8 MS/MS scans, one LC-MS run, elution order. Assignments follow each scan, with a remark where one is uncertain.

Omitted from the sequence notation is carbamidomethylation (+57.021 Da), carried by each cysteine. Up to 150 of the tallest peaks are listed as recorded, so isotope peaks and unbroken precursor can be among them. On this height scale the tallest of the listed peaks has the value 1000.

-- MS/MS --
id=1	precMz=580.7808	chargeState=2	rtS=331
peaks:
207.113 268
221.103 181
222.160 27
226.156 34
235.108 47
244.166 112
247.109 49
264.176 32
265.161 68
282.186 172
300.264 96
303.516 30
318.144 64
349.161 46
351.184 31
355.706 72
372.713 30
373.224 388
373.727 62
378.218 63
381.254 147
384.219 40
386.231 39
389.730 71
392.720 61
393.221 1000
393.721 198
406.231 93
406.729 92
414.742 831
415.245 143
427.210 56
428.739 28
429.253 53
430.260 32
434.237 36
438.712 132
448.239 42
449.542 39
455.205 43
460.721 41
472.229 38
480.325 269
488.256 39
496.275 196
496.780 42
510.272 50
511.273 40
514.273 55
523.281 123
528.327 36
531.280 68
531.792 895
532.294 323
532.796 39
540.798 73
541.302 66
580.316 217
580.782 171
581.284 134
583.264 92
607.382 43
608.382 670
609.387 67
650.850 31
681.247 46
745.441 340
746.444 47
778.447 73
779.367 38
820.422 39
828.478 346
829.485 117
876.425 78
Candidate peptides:
1) AYT(ph)HQVVTR(+6) (confidence 99%)
Modified residues: phosphorylation on T3 and a heavy SILAC label on R9 | Formula: C41[13C]6H76N15O17P | Error: -1.0 ppm | Explained intensity: 61% | Bonds covered: 6 of 8 | Observed mass: 1159.547 Da
Labelled peaks: 282.186: y2; 381.254: y3; 480.325: y4; 608.382: y5; 745.441: y6; 373.224: y6^2+; 235.108: b2; 681.247: b5; 264.176: y2-18; 265.161: y2-17; 828.478: y7-98; 414.742: y7-98^2+; 496.275: y8-98^2+; 318.144: b3-98; 455.205: b4-98; 583.264: b5-98; 207.113: a2; 531.792: parent-98^2+; 580.782: parent^2+; 373.727: y6^2+ iso1; 415.245: y7-98^2+ iso1; 496.780: y8-98^2+ iso1; 532.294: parent-98^2+ iso1; 532.796: parent-98^2+ iso2; 581.284: parent^2+ iso1; 609.387: y5 iso1; 746.444: y6 iso1; 829.485: y7-98 iso1

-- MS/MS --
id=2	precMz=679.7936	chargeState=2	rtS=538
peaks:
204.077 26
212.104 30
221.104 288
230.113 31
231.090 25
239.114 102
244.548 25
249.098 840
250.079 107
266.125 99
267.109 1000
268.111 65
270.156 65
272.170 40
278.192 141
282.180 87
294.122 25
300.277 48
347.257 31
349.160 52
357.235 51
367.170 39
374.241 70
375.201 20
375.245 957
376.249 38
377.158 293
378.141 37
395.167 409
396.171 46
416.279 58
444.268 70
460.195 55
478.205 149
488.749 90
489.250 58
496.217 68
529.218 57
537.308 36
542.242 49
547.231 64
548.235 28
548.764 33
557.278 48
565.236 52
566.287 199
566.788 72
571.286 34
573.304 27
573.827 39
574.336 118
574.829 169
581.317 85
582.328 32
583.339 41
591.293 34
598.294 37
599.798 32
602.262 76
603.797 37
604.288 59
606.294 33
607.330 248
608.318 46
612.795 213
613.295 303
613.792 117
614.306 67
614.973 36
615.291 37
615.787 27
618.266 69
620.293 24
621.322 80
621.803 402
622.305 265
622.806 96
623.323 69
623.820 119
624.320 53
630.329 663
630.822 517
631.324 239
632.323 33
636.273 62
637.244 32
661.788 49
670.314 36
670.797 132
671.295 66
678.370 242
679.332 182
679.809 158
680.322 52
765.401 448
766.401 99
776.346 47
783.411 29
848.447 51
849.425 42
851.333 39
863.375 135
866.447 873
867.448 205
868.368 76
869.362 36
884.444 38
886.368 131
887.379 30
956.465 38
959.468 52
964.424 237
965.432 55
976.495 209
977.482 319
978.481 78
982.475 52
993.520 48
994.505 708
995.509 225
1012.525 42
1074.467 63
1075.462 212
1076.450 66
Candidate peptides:
1) EHQTSAYS(ph)PPR(+6) (confidence 99%)
Modified residues: phosphorylation on S8 and a heavy SILAC label on R11 | Formula: C48[13C]6H82N17O22P | Error: -2.4 ppm | Explained intensity: 53% | Bonds covered: 7 of 10 | Observed mass: 1357.573 Da
Labelled peaks: 278.192: y2; 375.245: y3; 542.242: y4; 776.346: y6; 863.375: y7; 964.424: y8; 267.109: b2; 395.167: b3; 496.217: b4; 357.235: y3-18; 444.268: y4-98; 607.330: y5-98; 765.401: y7-98; 866.447: y8-98; 994.505: y9-98; 1074.467: y9-18; 1075.462: y9-17; 566.287: y10-98^2+; 249.098: b2-18; 377.158: b3-18; 378.141: b3-17; 478.205: b4-18; 565.236: b5-18; 636.273: b6-18; 886.368: b8-98; 239.114: a2; 367.170: a3; 670.797: parent-18^2+; 212.104: int. QT-18; 230.113: int. QT; 266.125: int. HQ; 268.111: b2 iso1; 376.249: y3 iso1; 396.171: b3 iso1; 566.788: y10-98^2+ iso1; 671.295: parent-18^2+ iso1; 766.401: y7-98 iso1; 867.448: y8-98 iso1; 887.379: b8-98 iso1; 965.432: y8 iso1; 995.509: y9-98 iso1

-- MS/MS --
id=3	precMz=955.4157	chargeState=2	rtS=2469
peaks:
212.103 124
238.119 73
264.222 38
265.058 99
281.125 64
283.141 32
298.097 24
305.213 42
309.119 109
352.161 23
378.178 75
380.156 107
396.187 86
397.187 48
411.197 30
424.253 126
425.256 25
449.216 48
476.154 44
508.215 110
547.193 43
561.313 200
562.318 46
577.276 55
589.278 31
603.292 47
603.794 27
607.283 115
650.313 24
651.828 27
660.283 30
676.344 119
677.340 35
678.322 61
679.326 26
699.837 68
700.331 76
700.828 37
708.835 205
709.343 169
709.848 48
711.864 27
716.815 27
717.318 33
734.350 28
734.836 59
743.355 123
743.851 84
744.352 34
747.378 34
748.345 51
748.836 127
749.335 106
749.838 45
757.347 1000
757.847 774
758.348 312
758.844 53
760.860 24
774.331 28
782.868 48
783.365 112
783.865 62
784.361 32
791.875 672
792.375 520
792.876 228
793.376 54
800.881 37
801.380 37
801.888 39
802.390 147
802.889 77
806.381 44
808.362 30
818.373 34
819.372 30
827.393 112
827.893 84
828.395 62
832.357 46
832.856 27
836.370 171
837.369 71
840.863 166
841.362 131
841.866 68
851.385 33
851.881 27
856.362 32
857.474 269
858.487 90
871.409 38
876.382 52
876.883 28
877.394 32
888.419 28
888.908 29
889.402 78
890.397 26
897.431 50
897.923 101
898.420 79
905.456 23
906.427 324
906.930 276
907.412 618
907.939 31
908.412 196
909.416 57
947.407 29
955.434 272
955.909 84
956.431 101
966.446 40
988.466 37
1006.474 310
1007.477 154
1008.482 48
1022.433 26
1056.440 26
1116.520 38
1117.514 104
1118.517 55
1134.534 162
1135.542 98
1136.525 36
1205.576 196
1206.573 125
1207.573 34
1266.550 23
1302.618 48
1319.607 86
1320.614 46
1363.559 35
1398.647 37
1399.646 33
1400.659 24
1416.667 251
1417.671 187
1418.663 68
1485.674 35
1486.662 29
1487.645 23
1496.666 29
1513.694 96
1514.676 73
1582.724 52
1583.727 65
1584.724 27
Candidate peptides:
1) ASAPS(ph)PNAQVACDHCLK(+4) (confidence 99%)
Modified residues: phosphorylation on S5 and a SILAC label on K17 | Formula: C74H117[2H]4N24O29PS2 | Error: +0.4 ppm | Explained intensity: 57% | Bonds covered: 13 of 16 | Observed mass: 1908.817 Da
Labelled peaks: 264.222: y2; 424.253: y3; 561.313: y4; 676.344: y5; 836.370: y6; 907.412: y7; 1006.474: y8; 1134.534: y9; 1205.576: y10; 603.292: y10^2+; 1319.607: y11; 1416.667: y12; 708.835: y12^2+; 840.863: y14^2+; 876.382: y15^2+; 889.402: y7-18; 988.466: y8-18; 1116.520: y9-18; 1117.514: y9-17; 1398.647: y12-18; 699.837: y12-18^2+; 743.355: y13-98^2+; 791.875: y14-98^2+; 832.357: y14-17^2+; 827.393: y15-98^2+; 212.103: b3-18; 396.187: b5-98; 476.154: b5-18; 607.283: b7-98; 678.322: b8-98; 806.381: b9-98; 905.456: b10-98; 1136.525: b12-98; 906.427: parent-98^2+; 265.058: int. PS(ph); 283.141: int. PNA; 298.097: int. HC; 411.197: int. PNAQ; 547.193: int. PS(ph)PNA; 397.187: b5-98 iso1; 425.256: y3 iso1; 562.318: y4 iso1; 603.794: y10^2+ iso1; 679.326: b8-98 iso1; 709.343: y12^2+ iso1; 709.848: y12^2+ iso2; 743.851: y13-98^2+ iso1; 744.352: y13-98^2+ iso2; 792.375: y14-98^2+ iso1; 792.876: y14-98^2+ iso2; 793.376: y14-98^2+ iso3; 827.893: y15-98^2+ iso1; 828.395: y15-98^2+ iso2; 832.856: y14-17^2+ iso1; 837.369: y6 iso1; 841.362: y14^2+ iso1; 841.866: y14^2+ iso2; 876.883: y15^2+ iso1; 906.930: parent-98^2+ iso1; 908.412: y7 iso1; 909.416: y7 iso2; 1007.477: y8 iso1; 1008.482: y8 iso2; 1118.517: y9-17 iso1; 1135.542: y9 iso1; 1206.573: y10 iso1; 1207.573: y10 iso2; 1320.614: y11 iso1; 1399.646: y12-18 iso1; 1400.659: y12-18 iso2; 1417.671: y12 iso1; 1418.663: y12 iso2

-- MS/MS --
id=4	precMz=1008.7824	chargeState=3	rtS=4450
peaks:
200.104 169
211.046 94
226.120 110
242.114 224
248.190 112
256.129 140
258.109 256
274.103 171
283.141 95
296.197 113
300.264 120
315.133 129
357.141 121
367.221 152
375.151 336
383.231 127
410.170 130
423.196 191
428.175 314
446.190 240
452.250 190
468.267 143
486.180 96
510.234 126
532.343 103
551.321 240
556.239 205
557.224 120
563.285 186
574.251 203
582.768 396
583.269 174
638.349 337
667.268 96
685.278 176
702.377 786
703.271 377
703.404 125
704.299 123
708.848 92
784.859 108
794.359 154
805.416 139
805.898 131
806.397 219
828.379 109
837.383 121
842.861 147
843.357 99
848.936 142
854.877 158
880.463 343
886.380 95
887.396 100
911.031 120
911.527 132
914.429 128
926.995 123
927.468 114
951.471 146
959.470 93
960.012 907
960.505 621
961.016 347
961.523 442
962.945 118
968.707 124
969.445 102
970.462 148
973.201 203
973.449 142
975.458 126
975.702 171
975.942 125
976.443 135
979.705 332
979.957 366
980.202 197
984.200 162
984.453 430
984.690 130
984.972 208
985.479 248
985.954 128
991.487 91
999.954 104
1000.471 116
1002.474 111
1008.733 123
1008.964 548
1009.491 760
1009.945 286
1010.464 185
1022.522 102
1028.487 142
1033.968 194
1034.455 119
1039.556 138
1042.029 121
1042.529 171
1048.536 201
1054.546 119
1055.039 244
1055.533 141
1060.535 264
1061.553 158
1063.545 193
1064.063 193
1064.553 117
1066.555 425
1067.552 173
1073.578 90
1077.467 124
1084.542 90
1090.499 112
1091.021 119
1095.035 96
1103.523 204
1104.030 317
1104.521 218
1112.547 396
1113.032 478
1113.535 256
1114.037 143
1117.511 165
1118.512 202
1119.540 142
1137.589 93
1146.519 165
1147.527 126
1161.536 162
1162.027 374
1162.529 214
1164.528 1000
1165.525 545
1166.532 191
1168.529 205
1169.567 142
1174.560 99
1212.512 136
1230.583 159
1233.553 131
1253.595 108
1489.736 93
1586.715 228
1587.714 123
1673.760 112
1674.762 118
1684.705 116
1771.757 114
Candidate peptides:
1) TSADAQEPASPVVSPQQS(ph)PPTS(ph)PHTWR(+6) (confidence 85%)
2) TSADAQEPASPVVSPQQS(ph)PPT(ph)SPHTWR(+6) (confidence 10%)
These differ only in where the modification sits.
Modified residues: phosphorylation on S18, phosphorylation on S22 and a heavy SILAC label on R27 | Formula: C117[13C]6H190N36O49P2 | Error: +3.1 ppm | Explained intensity: 38% | Bonds covered: 12 of 26 | Observed mass: 3023.325 Da
Labelled peaks (first sequence): 367.221: y2; 468.267: y3; 702.377: y5; 1164.528: y9; 582.768: y9^2+; 1684.705: y13; 842.861: y13^2+; 1771.757: y14; 886.380: y14^2+; 1033.968: y17^2+; 1077.467: y18^2+; 1161.536: y20^2+; 375.151: b4; 446.190: b5; 574.251: b6; 1253.595: b13; 226.120: y3-17^2+; 1066.555: y9-98; 1146.519: y9-18; 1233.553: y10-98; 1586.715: y13-98; 1673.760: y14-98; 837.383: y14-98^2+; 984.972: y17-98^2+; 1028.487: y18-98^2+; 1112.547: y20-98^2+; 242.114: b3-18; 357.141: b4-18; 428.175: b5-18; 556.239: b6-18; 557.224: b6-17; 685.278: b7-18; 256.129: int. PAS; 258.109: int. ADA; 274.103: int. SAD; 296.197: int. PVV; 315.133: int. DAQ; 383.231: int. SPVV; 452.250: int. PASPV; 551.321: int. PASPVV; 583.269: y9^2+ iso1; 843.357: y13^2+ iso1; 985.479: y17-98^2+ iso1; 1067.552: y9-98 iso1; 1147.527: y9-18 iso1; 1162.027: y20^2+ iso1; 1162.529: y20^2+ iso2; 1165.525: y9 iso1; 1166.532: y9 iso2; 1587.714: y13-98 iso1; 1674.762: y14-98 iso1

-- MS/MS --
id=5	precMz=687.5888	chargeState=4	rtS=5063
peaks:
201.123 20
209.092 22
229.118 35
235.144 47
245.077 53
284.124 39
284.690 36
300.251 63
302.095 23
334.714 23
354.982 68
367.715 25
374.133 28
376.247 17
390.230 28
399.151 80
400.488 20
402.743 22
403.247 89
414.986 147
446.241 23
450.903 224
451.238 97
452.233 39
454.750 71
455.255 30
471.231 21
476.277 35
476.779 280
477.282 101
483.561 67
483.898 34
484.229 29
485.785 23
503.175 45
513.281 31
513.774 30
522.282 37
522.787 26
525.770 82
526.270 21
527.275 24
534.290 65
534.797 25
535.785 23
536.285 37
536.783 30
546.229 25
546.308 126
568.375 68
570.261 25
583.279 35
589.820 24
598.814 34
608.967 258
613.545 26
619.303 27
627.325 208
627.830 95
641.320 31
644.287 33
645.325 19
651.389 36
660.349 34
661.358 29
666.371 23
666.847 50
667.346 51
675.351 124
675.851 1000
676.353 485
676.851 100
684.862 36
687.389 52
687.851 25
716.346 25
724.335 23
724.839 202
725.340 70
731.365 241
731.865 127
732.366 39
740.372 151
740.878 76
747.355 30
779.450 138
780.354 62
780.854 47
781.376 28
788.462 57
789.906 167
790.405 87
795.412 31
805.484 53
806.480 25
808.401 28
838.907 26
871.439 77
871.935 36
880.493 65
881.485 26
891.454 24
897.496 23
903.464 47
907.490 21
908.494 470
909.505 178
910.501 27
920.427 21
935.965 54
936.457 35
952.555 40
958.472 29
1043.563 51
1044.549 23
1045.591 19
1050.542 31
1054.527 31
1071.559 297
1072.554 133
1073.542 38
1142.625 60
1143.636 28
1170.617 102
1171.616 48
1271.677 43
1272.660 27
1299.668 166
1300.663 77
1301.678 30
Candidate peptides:
1) LIR(+6)DFQEYVEPGEDFPAS(ph)PQR(+6)R(+6) (confidence 99%)
Modified residues: a heavy SILAC label on R3, phosphorylation on S18, a heavy SILAC label on R21 and a heavy SILAC label on R22 | Formula: C100[13C]18H178N33O40P | Error: +0.4 ppm | Explained intensity: 68% | Bonds covered: 10 of 21 | Observed mass: 2746.326 Da
Labelled peaks: 568.375: y4; 284.690: y4^2+; 903.464: y7; 452.233: y7^2+; 1050.542: y8; 525.770: y8^2+; 583.279: y9^2+; 724.839: y12^2+; 483.561: y12^3+; 838.907: y14^2+; 920.427: y15^2+; 651.389: b5; 779.450: b6; 390.230: b6^2+; 908.494: b7; 454.750: b7^2+; 1071.559: b8; 536.285: b8^2+; 1170.617: b9; 1299.668: b10; 805.484: y7-98; 403.247: y7-98^2+; 952.555: y8-98; 476.779: y8-98^2+; 534.290: y9-98^2+; 598.814: y10-98^2+; 627.325: y11-98^2+; 675.851: y12-98^2+; 740.372: y13-98^2+; 780.354: y13-18^2+; 789.906: y14-98^2+; 871.439: y15-98^2+; 935.965: y16-98^2+; 891.454: b7-17; 446.241: b7-17^2+; 1054.527: b8-17; 527.275: b8-18^2+; 880.493: a7; 1043.563: a8; 1142.625: a9; 1271.677: a10; 201.123: int. VE-28; 229.118: int. VE; 245.077: int. ED; 284.124: int. EPG; 399.151: int. PGED; 455.255: b7^2+ iso1; 477.282: y8-98^2+ iso1; 483.898: y12^3+ iso1; 484.229: y12^3+ iso2; 526.270: y8^2+ iso1; 536.783: b8^2+ iso1; 627.830: y11-98^2+ iso1; 676.353: y12-98^2+ iso1; 676.851: y12-98^2+ iso2; 725.340: y12^2+ iso1; 740.878: y13-98^2+ iso1; 780.854: y13-18^2+ iso1; 790.405: y14-98^2+ iso1; 871.935: y15-98^2+ iso1; 909.505: b7 iso1; 910.501: b7 iso2; 1072.554: b8 iso1; 1143.636: a9 iso1; 1171.616: b9 iso1; 1300.663: b10 iso1

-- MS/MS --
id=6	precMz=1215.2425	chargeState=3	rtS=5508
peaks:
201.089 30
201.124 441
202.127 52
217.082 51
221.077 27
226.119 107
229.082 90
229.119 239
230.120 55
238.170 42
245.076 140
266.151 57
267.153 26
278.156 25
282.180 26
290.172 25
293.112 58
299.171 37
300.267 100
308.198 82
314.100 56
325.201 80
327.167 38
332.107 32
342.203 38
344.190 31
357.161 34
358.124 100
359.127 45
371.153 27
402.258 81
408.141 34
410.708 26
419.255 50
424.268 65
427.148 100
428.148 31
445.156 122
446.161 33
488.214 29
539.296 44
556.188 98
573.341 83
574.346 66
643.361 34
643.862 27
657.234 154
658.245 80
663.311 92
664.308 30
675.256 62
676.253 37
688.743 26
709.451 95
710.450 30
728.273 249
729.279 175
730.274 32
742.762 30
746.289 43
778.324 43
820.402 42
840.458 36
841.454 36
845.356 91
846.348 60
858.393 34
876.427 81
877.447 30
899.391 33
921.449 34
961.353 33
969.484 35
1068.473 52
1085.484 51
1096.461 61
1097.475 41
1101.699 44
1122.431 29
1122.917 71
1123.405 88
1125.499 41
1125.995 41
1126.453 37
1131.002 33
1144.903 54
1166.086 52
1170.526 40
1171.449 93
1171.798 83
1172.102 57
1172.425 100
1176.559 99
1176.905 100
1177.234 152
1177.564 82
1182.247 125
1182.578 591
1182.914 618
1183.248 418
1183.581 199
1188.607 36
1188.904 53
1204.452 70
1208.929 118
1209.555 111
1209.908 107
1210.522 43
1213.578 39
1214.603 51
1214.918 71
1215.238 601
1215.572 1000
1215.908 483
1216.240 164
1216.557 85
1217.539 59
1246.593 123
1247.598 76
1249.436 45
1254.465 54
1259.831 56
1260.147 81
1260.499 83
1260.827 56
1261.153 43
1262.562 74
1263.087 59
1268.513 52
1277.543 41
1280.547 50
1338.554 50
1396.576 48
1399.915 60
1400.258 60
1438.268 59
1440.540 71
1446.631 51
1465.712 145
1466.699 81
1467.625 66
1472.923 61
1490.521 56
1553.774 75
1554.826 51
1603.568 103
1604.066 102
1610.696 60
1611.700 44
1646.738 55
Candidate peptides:
1) DR(+6)WPEVSPEDTQSLSLSEES(ph)PSK(+4)ETSLDVSSK(+4) (confidence 25%)
2) DR(+6)WPEVSPEDTQSLS(ph)LSEESPSK(+4)ETSLDVSSK(+4) (confidence 25%)
3) DR(+6)WPEVSPEDTQS(ph)LSLSEESPSK(+4)ETSLDVSSK(+4) (confidence 20%)
4) DR(+6)WPEVSPEDT(ph)QSLSLSEESPSK(+4)ETSLDVSSK(+4) (confidence 10%)
5) something else (confidence 20%)
These differ only in where the modification sits.
Observed mass: 3642.706 Da
Labelled peaks (first sequence): 238.170: y2; 325.201: y3; 424.268: y4; 539.296: y5; 840.458: y8; 643.361: y12^2+; 278.156: b2; 876.427: b7; 1217.539: b10; 1446.631: b12; 1610.696: b28^2+; 1263.087: y23-17^2+; 1085.484: b9-17; 858.393: b15-18^2+; 1131.002: b20-98^2+; 1182.578: parent-98^3+; 1209.555: parent-17^3+; 1215.238: parent^3+; 643.862: y12^2+ iso1; 841.454: y8 iso1; 1182.914: parent-98^3+ iso1; 1183.248: parent-98^3+ iso2; 1183.581: parent-98^3+ iso3; 1215.572: parent^3+ iso1; 1215.908: parent^3+ iso2; 1216.240: parent^3+ iso3

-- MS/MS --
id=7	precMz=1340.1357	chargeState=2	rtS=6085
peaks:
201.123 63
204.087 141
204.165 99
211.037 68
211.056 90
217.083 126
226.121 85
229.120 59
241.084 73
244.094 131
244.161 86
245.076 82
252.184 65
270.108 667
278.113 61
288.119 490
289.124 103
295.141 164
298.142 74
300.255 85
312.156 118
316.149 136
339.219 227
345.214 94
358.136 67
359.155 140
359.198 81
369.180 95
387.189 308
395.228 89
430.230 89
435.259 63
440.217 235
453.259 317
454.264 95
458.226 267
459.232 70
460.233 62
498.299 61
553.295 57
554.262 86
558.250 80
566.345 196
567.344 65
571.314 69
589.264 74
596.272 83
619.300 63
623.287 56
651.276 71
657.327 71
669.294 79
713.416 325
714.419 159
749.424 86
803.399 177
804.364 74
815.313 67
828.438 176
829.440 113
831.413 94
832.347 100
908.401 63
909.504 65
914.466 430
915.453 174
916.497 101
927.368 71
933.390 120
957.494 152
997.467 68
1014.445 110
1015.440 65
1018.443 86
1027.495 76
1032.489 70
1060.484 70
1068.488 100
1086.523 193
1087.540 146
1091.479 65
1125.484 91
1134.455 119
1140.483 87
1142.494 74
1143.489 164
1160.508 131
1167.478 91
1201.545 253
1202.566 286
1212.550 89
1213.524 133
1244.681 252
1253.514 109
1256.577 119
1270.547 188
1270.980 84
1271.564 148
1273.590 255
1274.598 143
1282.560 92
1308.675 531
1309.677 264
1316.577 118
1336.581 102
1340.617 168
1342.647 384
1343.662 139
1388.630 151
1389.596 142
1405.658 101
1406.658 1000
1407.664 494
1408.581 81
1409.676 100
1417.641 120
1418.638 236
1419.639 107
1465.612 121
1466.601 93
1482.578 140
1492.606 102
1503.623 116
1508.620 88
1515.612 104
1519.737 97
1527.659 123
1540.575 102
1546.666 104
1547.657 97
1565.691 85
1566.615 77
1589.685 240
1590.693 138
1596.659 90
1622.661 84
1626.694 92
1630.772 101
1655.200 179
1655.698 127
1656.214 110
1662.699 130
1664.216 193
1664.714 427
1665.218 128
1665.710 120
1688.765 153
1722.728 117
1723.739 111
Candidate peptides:
1) NENPVDYTVQIPPSTTYAIT(ph)PM(ox)K(+4) (confidence 85%)
2) something else (confidence 15%)
Modified residues: phosphorylation on T20, oxidation on M22 and a SILAC label on K23 | Formula: C115H176[2H]4N27O42PS | Error: +3.0 ppm | Explained intensity: 26% | Bonds covered: 10 of 22 | Observed mass: 2678.257 Da
Labelled peaks: 395.228: y3; 1212.550: y10; 1406.658: y12; 1519.737: y13; 244.094: b2; 358.136: b3; 554.262: b5; 669.294: b6; 832.347: b7; 933.390: b8; 1160.508: b10; 1273.590: b11; 1308.675: y12-98; 1388.630: y12-18; 1630.772: y14-17; 915.453: y16-18^2+; 997.467: y17-17^2+; 651.276: b6-18; 815.313: b7-17; 1014.445: b9-18; 1142.494: b10-18; 1143.489: b10-17; 1256.577: b11-17; 312.156: int. PVD; 387.189: int. PSTT; 440.217: int. ENPV; 1015.440: b9-18 iso1; 1274.598: b11 iso1; 1309.677: y12-98 iso1; 1407.664: y12 iso1

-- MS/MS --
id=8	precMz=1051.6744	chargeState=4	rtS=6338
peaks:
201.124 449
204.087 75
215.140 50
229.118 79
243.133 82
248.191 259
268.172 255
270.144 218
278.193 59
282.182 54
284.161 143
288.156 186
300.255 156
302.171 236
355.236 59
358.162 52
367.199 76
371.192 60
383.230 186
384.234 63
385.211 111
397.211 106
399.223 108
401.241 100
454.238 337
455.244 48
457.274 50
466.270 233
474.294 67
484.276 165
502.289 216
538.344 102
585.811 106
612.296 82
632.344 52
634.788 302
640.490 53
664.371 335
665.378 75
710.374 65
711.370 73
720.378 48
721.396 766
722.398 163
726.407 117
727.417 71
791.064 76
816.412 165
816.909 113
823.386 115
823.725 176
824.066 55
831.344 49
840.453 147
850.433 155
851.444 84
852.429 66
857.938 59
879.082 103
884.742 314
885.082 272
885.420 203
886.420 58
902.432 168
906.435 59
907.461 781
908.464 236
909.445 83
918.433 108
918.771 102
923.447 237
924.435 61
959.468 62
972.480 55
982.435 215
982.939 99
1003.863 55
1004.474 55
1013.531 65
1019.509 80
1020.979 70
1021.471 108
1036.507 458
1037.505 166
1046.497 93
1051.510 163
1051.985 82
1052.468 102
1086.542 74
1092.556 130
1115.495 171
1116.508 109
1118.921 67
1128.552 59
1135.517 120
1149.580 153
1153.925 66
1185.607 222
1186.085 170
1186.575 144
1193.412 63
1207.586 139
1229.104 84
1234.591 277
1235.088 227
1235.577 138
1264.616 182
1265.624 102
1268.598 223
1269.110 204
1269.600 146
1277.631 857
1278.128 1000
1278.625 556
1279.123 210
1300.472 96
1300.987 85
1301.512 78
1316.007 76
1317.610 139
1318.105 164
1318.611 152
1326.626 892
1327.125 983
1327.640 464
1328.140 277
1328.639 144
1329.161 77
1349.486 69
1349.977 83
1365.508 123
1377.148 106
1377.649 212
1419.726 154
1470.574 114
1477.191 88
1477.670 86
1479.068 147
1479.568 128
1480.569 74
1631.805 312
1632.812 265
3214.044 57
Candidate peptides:
1) GWDDGDTR(+6)SEHS(ph)YS(ph)ESGASGSSFEELDLEGEGPLGESR(+6) (confidence 10%)
2) GWDDGDTR(+6)S(ph)EHS(ph)YSESGASGSSFEELDLEGEGPLGESR(+6) (confidence 5%)
3) GWDDGDTR(+6)SEHS(ph)YSES(ph)GASGSSFEELDLEGEGPLGESR(+6) (confidence 5%)
4) GWDDGDTR(+6)SEHSYS(ph)ES(ph)GASGSSFEELDLEGEGPLGESR(+6) (confidence 5%)
5) something else (confidence 75%)
These differ only in where the modification sits.
Observed mass: 4202.668 Da
Labelled peaks (first sequence): 268.172: y2; 397.211: y3; 454.238: y4; 284.161: y5^2+; 664.371: y6; 721.396: y7; 850.433: y8; 907.461: y9; 1036.507: y10; 1149.580: y11; 1264.616: y12; 1349.486: b24^2+; 1118.921: b21-98^2+; 1300.472: b24-98^2+; 1479.068: b27-98^2+; 358.162: int. ELD; 455.244: y4 iso1; 665.378: y6 iso1; 722.398: y7 iso1; 851.444: y8 iso1; 908.464: y9 iso1; 1037.505: y10 iso1; 1265.624: y12 iso1; 1349.977: b24^2+ iso1; 1479.568: b27-98^2+ iso1

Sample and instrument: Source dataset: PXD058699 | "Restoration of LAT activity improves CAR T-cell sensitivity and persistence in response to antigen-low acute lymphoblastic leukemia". The specimen is from Homo sapiens. Sample conditions: strain: Jurkat (CD22BBz CAR clone) co-incubated with NALM6; material: cells; time: 15 min co-incubation; extract: phosphopeptides (TiO2 and Fe-NTA enrichment); fraction: high pH fraction 5. The digesting enzyme was trypsin. Recorded with HCD fragmentation (instrument: Q Exactive HF-X).